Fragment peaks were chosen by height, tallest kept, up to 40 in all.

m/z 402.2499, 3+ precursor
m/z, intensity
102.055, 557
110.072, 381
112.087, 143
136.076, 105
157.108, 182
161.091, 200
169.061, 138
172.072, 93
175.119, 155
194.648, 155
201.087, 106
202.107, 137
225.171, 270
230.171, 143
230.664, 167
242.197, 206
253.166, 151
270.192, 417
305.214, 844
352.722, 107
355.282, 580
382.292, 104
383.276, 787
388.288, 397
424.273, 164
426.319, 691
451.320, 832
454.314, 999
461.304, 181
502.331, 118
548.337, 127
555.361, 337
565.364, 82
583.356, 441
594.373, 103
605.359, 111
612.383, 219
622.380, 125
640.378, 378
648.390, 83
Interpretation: RLIAEGNK[TMTpro]
Match confidence: confident, 99%
Modified residues: a TMTpro tag on K8; Theoretical neutral mass: 1203.7260 Da; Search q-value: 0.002; From protein: Phosphopentomutase (PGM2, Q96G03); Location: 37-44; Neutral mass: 1203.728 Da; Stretches of unproven order: R1-L2
Marked peaks: 102.055 (imm. E), 112.087 (imm. R-17), 172.072 (internal GN), 201.087 (internal AE), 242.197 (a2), 253.166 (b2-17), 270.192 (b2), 305.214 (intact tag), 355.282 (a3), 383.276 (b3), 426.319 (a4), 451.320 (y1), 454.314 (b4), 548.337 (y2-17), 555.361 (a5), 565.364 (y2), 583.356 (b5), 605.359 (y3-17), 612.383 (a6), 622.380 (y3), 640.378 (b6)

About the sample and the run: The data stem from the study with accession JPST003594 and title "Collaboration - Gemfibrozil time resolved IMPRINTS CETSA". Sample: Homo sapiens. Sample conditions: strain: PC3; fraction: 5. Digestion was done with trypsin. Run on Q Exactive, fragmented with HCD.